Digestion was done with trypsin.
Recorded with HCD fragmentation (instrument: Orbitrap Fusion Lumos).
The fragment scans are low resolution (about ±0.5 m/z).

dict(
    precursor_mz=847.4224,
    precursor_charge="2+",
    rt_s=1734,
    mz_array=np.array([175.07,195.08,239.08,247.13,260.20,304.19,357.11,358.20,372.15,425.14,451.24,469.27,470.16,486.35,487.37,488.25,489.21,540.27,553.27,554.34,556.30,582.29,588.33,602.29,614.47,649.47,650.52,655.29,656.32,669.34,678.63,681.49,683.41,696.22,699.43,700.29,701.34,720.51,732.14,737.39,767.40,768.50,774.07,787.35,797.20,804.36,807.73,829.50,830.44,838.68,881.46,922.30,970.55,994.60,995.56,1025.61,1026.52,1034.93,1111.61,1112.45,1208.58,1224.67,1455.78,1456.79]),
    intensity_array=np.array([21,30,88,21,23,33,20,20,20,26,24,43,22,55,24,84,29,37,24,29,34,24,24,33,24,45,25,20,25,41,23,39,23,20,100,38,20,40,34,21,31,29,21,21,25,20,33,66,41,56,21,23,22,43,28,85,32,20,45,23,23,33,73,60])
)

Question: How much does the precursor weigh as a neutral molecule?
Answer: Result 1692.830 Da; calc: (m/z − 1.00728) × 2.

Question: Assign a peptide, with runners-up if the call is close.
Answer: THGEMLPAHAYPELK
How sure: high

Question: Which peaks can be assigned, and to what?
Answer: b2 (239.08), y2 (260.20), b4 (425.14), y4 (486.35), y4 M+1 (487.37), b5 (556.30), y5 (649.47), y5 M+1 (650.52), b6 (669.34), y6 (720.51), y14++ (797.20), parent-H2O++ (838.68), y9 (1025.61), y9 M+1 (1026.52), b11 (1208.58), y13 (1455.78), y13 M+1 (1456.79)

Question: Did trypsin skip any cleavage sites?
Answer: None.